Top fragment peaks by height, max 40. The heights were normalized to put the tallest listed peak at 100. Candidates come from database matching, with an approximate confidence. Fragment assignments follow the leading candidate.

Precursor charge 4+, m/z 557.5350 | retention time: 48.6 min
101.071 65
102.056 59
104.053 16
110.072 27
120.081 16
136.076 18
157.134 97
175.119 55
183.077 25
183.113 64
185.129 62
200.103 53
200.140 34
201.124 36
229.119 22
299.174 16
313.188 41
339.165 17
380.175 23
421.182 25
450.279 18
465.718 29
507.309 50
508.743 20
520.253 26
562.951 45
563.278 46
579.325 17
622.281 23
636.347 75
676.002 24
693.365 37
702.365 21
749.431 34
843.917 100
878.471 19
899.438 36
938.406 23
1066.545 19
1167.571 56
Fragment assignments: 175.119 y1, 507.309 y3, 636.347 y4, 749.431 y5, 878.471 y6, 1066.545 y8, 1167.571 y9, 702.365 y11 2+, 843.917 y14 2+, 562.951 y14 3+, 185.129 b2, 313.188 b3, 693.365 y11-H2O 2+, 899.438 y15-H2O 2+, 157.134 a2, 183.113 int VT-H2O, 200.103 int AQ, 201.124 int VT, 229.119 int VE, 299.174 int AQV, 421.182 int PGEH, 520.253 int PGEHV, 101.071 imm Q, 102.056 imm E, 104.053 imm M, 110.072 imm H, 120.081 imm F
Rank 1: LAQVEPGEHVTGMELEFK[Carbamidomethyl]R
Confidence: tentative
Could also be: LAQVEPGEHVTGMELE[Carbamidomethyl]FKR (speculative)
These differ only in where the modification sits.

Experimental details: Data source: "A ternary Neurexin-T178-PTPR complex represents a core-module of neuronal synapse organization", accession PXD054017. Species in the dataset: Mus musculus and Rattus norvegicus. Sample conditions: genotype: T178B knockdown (shRNA); treatment: affinity purification with anti-PTPRS; method: Q Exactive HF-X, HCD top25. The protease here was trypsin.